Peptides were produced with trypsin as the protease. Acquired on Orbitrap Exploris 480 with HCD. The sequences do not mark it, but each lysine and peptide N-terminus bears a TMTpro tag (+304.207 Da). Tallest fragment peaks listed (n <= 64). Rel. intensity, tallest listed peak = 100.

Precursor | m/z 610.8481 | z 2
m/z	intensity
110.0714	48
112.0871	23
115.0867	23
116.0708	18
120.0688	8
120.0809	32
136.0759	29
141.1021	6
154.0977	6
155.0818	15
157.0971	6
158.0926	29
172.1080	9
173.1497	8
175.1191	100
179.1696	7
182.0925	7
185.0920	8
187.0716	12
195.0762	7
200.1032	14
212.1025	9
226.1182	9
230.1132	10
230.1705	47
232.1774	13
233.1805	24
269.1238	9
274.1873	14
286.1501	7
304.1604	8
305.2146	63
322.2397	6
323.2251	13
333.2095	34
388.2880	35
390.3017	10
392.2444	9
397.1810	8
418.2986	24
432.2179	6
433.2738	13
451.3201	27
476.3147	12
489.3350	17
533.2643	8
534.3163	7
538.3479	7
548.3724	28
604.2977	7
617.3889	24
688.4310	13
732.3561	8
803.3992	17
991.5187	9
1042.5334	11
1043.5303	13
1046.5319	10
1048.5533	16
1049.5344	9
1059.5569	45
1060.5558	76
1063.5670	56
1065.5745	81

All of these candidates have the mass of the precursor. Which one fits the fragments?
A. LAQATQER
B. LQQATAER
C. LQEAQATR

Selected: A, LAQATQER. Matched ions (b and y): 11 for A, 4 for B and 3 for C.

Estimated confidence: 99%
Peak identities:
| m/z | ion |
|---|---|
| 175.1191 | y1+ +R |
| 304.1604 | y2+ +E |
| 432.2179 | y3+ +Q |
| 533.2643 | y4+ +T |
| 604.2977 | y5+ +A |
| 732.3561 | y6+ +Q |
| 803.3992 | y7+ +A |
| 418.2986 | b1+ +L |
| 489.3350 | b2+ +A |
| 617.3889 | b3+ +Q |
| 688.4310 | b4+ +A |
| 158.0926 | y1-NH3+ |
| 286.1501 | y2-H2O+ |
| 390.3017 | a1+ |
| 112.0871 | imm R-NH3 |
| 305.2146 | cleaved tag |